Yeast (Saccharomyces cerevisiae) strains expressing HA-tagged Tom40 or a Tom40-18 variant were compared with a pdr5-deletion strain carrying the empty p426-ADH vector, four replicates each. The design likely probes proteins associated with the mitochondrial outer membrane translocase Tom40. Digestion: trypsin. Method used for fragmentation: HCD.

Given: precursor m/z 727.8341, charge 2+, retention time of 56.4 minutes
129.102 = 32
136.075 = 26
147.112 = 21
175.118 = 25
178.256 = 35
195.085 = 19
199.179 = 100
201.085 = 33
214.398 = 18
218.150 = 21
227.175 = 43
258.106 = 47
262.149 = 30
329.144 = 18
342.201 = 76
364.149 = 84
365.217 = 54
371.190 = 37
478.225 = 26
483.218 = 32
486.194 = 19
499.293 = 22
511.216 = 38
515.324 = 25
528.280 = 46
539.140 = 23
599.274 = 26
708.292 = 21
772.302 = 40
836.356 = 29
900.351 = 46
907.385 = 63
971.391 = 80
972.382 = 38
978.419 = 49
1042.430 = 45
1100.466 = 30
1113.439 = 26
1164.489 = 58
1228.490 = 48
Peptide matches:
* LLDAAAQM[Oxidation]M[Oxidation]SESR (confidence 0.99)
Precursor error: -0.3 ppm
Explained intensity: 55%
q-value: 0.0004
Neutral mass: 1453.654 Da
Labelled peaks: [(175.118, "y(1)"), (199.179, "a(2)"), (227.175, "b(2)"), (258.106, "int DAA"), (262.149, "y(2)"), (329.144, "int DAAA"), (342.201, "b(3)"), (371.190, "int LDAA"), (478.225, "y(4)"), (486.194, "y(8)^2+"), (708.292, "y(6)-64"), (772.302, "y(6)"), (836.356, "y(7)-64"), (900.351, "y(7)"), (907.385, "y(8)-64"), (971.391, "y(8)"), (1042.430, "y(9)"), (1164.489, "y(11)-64"), (1228.490, "y(11)")]